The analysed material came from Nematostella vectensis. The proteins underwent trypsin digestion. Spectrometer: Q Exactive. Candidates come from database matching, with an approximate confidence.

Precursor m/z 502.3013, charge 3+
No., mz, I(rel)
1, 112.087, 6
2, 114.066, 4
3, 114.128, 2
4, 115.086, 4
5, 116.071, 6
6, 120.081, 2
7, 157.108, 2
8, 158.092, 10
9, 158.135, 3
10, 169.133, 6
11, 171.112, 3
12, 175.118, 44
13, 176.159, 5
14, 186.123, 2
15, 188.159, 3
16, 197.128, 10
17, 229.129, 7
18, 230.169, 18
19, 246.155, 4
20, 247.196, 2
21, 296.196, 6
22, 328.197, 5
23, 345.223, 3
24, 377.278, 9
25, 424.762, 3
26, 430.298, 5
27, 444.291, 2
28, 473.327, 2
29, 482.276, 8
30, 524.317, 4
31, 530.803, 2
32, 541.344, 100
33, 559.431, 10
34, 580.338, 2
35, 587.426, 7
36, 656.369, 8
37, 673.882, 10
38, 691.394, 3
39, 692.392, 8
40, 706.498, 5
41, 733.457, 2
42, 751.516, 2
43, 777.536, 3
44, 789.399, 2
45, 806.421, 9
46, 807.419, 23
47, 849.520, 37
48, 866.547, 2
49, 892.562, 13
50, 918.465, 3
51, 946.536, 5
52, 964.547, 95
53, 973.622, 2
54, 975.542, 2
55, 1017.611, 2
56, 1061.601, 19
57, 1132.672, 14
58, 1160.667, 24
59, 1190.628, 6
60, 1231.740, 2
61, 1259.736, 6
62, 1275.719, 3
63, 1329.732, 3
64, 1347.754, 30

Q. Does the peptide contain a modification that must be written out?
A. Yes. On the peptide: a TMT 6/10/11-plex tag on the N-terminus and a TMT 6/10/11-plex tag on K1.

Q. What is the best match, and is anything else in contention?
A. [TMT6plex]-K[TMT6plex]FDDPVVAR
Confidence: very high
Also possible: -

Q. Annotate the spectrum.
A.
- 112.087: imm R-NH3
- 120.081: imm F
- 157.108: y1-H2O
- 158.092: y1-NH3
- 169.133: PV-CO internal
- 171.112: VA internal
- 175.118: y1
- 197.128: PV internal
- 229.129: y2-NH3
- 230.169: tag ion
- 246.155: y2
- 296.196: PVV internal
- 328.197: y3-NH3
- 345.223: y3
- 444.291: y4
- 524.317: y5-NH3
- 541.344: y5
- 559.431: a1
- 587.426: b1
- 656.369: y6
- 706.498: a2
- 849.520: b3
- 918.465: y8
- 946.536: b4-H2O
- 964.547: b4
- 1061.601: b5
- 1132.672: a6
- 1160.667: b6
- 1231.740: a7
- 1259.736: b7

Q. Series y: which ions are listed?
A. y1, y2, y3, y4, y5, y6 and y8.

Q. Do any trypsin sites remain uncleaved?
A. Count: 1. Location: after K1.

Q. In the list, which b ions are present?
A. b1, b3, b4, b5, b6 and b7.

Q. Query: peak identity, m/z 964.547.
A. The ion b4 gives the peak at m/z 964.547; it corresponds to the first 4 residues (KFDD), charge 1+.